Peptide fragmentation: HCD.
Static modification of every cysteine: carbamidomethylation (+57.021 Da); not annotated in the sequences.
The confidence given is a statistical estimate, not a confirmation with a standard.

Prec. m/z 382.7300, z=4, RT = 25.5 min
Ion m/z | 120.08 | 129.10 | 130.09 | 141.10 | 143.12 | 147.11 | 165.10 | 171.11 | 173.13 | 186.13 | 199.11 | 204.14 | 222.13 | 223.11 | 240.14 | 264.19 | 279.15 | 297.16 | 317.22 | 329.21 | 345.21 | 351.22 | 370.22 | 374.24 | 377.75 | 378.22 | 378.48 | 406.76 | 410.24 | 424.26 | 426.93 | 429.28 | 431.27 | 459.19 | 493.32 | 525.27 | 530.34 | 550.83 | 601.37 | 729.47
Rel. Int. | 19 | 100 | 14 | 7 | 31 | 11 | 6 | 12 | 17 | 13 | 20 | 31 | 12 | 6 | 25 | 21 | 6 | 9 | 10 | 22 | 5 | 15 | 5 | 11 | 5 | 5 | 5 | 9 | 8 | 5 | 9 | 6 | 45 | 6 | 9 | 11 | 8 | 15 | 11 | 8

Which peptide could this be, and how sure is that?
EKGLDGAKKAVGGLGK
Reliability: almost certain, 99%
Alternatives: none

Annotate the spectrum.
147.11 y1; 204.14 y2; 317.22 y3; 374.24 y4; 431.27 y5; 530.34 y6; 601.37 y7; 729.47 y8; 429.28 y9++; 493.32 y11++; 329.21 y11+++; 550.83 y12++; 424.26 y14+++; 129.10 y1-H2O; 130.09 y1-NH3; 186.13 y2-H2O; 240.14 b2-H2O; 297.16 b3-H2O; 410.24 b4-H2O; 525.27 b5-H2O; 378.48 p-NH3++++; 143.12 internal GL-CO; 171.11 internal GL